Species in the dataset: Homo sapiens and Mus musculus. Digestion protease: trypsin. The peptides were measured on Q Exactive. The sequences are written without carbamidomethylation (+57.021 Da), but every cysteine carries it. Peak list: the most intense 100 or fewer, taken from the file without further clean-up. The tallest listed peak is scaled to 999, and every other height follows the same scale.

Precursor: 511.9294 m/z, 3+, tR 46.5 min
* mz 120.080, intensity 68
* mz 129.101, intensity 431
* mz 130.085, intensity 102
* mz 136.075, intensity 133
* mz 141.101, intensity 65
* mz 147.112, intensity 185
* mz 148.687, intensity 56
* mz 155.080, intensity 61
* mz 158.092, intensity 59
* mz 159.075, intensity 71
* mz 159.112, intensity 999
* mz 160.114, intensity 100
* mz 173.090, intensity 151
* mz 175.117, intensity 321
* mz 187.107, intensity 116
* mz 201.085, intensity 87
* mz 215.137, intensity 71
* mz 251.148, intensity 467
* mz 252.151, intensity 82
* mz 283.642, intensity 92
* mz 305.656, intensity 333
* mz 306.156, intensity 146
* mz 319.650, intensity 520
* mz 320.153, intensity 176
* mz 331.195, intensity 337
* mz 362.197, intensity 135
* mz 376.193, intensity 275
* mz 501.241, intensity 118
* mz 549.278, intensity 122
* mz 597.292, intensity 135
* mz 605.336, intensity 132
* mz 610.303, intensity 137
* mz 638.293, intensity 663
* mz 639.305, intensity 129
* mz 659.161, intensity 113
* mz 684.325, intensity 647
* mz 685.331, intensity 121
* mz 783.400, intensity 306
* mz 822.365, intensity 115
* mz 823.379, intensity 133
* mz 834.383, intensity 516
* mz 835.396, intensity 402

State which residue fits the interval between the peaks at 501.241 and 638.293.
Gap: 137.052 | Match: histidine (H) | Residue mass: 137.059

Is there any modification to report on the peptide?
None.

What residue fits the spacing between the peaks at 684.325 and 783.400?
The peaks are 99.075 apart, matching valine (V) with residue mass 99.068.

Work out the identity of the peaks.
120.080 [imm. F] | 158.092 [y1-NH3] | 175.117 [y1] | 319.650 [b5 2+] | 320.153 [b5 2+ 13C] | 376.193 [b6 2+] | 501.241 [b4] | 597.292 [y5] | 610.303 [a5] | 638.293 [b5] | 684.325 [y6] | 685.331 [y6 13C] | 783.400 [y7]

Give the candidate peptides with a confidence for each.
TRENHLVSTFSSR, 99%

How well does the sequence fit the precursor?
m/z (calc) = 511.9305; error = -2.1 ppm.

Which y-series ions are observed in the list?
y1, y5, y6 and y7.